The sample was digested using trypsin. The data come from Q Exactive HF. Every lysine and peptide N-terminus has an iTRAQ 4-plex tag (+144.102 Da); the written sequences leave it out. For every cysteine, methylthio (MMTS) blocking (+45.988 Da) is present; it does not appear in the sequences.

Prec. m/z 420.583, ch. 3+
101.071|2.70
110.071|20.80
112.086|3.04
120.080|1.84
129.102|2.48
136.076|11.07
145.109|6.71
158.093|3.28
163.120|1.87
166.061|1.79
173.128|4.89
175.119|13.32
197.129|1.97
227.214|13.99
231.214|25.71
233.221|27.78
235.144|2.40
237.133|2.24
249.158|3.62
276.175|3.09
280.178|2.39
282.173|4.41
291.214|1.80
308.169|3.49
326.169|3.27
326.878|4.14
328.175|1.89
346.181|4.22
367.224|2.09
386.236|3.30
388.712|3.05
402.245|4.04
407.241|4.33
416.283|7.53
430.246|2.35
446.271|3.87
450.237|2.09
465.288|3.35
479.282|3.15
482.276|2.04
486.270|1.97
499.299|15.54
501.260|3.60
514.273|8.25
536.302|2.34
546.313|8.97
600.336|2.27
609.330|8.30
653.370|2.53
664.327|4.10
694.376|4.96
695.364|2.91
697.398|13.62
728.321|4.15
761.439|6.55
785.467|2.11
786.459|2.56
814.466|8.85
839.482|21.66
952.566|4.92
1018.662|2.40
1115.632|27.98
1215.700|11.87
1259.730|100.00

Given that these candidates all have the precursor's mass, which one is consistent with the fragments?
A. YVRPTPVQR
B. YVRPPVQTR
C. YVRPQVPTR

The answer is A. Looking at matched b and y ions, we get 11 for A, 7 for B and 7 for C.

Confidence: near certain, 99%
Fragment ions: 175.119 [y1]; 402.245 [y3]; 499.299 [y4]; 600.336 [y5]; 697.398 [y6]; 952.566 [y8]; 308.169 [b1]; 407.241 [b2]; 282.173 [b3++]; 761.439 [b5]; 479.282 [b7++]; 158.093 [y1-NH3]; 482.276 [y4-NH3]; 546.313 [b3-NH3]; 280.178 [a1]; 1259.730 [p]; 101.071 [imm(Q)]; 112.086 [imm(R-NH3)]; 136.076 [imm(Y)]; 145.109 [whole tag]